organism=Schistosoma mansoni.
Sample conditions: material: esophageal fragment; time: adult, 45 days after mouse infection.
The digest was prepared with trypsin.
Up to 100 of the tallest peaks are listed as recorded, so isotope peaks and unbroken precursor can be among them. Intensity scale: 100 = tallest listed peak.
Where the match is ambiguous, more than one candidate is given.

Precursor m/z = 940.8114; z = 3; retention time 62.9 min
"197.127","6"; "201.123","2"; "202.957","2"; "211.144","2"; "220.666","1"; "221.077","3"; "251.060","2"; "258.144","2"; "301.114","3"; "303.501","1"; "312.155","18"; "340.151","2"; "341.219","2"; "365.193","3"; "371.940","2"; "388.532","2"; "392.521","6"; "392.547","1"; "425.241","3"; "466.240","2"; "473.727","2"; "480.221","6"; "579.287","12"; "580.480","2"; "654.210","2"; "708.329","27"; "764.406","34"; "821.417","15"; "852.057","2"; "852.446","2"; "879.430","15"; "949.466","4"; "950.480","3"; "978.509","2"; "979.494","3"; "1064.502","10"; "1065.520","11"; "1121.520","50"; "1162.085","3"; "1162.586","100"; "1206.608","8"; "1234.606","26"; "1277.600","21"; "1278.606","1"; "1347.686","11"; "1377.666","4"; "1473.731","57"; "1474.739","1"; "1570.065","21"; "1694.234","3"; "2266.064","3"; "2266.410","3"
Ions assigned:
466.24 y3
764.41 y6
879.43 y7
978.51 y8
1065.52 y9
1162.59 y10
1277.60 y11
1473.73 y13
365.19 b3
480.22 b4
579.29 b5
708.33 b6
821.42 b7
949.47 b8
1064.50 b9
1121.52 b10
1234.61 b11
1347.69 b12
1162.09 y21-H2O++
1206.61 a11
197.13 int(PV)
211.14 int(LP)
301.11 int(QDG)
312.16 int(PVD)
425.24 int(LPVD)
1278.61 y11 M+1
1474.74 y13 M+1
ID: (cam)-LGHDVELQDGILPVDPSVDGQLYQR
Match probability: 0.60
Close rivals: LGH(cam)DVELQDGILPVDPSVDGQLYQR (0.10)